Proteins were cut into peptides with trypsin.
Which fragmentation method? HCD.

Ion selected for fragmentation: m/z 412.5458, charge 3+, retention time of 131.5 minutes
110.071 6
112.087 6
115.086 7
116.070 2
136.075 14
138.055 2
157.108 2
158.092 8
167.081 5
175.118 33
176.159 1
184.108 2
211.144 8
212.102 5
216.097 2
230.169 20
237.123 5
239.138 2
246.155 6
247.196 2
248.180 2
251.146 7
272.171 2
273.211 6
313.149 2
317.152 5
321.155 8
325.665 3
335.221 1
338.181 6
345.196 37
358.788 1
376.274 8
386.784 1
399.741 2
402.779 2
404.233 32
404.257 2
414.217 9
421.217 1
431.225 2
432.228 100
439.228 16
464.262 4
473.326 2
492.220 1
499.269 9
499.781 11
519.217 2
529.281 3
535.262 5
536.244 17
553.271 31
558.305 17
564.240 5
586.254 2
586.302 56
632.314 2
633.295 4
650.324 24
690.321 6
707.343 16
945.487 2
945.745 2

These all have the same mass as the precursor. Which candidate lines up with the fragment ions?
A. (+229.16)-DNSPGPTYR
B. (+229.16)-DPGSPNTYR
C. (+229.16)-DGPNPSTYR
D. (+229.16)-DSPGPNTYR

Choose D, (+229.16)-DSPGPNTYR. The b and y ion matches total 4 for A, 9 for B, 5 for C and 11 for D.

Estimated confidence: 0.99
Fragment annotation:
112.087  imm R-NH3
136.075  imm Y
157.108  y1-H2O
158.092  y1-NH3
175.118  y1
184.108  int. PN-CO
212.102  int. PN
216.097  int. NT
230.169  cleaved tag
313.149  int. PNT
317.152  y5-NH3++
321.155  y2-NH3
325.665  y5++
338.181  y2
345.196  b1
404.233  a2
414.217  b2-H2O
421.217  y3-H2O
432.228  b2
439.228  y3
529.281  b3
535.262  y4-H2O
536.244  y4-NH3
553.271  y4
558.305  a4
586.302  b4
632.314  y5-H2O
633.295  y5-NH3
650.324  y5
690.321  y6-NH3
707.343  y6